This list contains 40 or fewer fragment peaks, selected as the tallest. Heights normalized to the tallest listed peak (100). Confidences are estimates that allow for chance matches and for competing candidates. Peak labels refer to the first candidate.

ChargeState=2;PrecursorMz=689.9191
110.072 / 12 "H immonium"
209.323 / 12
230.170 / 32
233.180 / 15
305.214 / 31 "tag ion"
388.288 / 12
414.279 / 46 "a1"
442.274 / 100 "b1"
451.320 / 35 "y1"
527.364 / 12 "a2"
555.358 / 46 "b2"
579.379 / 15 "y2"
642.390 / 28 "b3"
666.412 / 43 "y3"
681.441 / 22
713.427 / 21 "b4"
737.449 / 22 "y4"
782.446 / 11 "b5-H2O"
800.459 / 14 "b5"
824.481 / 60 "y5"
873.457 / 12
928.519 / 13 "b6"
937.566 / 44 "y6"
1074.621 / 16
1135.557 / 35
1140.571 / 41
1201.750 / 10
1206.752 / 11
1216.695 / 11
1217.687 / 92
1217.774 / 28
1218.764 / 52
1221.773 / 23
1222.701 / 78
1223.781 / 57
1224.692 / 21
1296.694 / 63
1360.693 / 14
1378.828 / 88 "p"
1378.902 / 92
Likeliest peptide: (tmtpro)-HLSASQK(tmtpro)
Estimated confidence: 0.99
PTMs: a TMTpro tag on the N-terminus and a TMTpro tag on K7; Molecular formula: C48[13C]14H105N13[15N]4O17; Precursor error: +0.8 ppm; Intensity explained: 46%; Backbone bonds with an ion: 6 of 6; Protein match: Cytochrome c oxidase subunit 4 isoform 1, mitochondrial (COX4I1, P13073); Location: 54-60; Precursor neutral mass: 1377.824 Da; Order taken from the database: none

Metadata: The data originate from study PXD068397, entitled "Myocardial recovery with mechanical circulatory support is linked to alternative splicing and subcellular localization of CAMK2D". This sample is of Homo sapiens origin. Proteolysis: trypsin. Data acquired on Q Exactive HF-X. Multiply charged fragments may be listed at their singly charged m/z, since the data were charge-deconvoluted.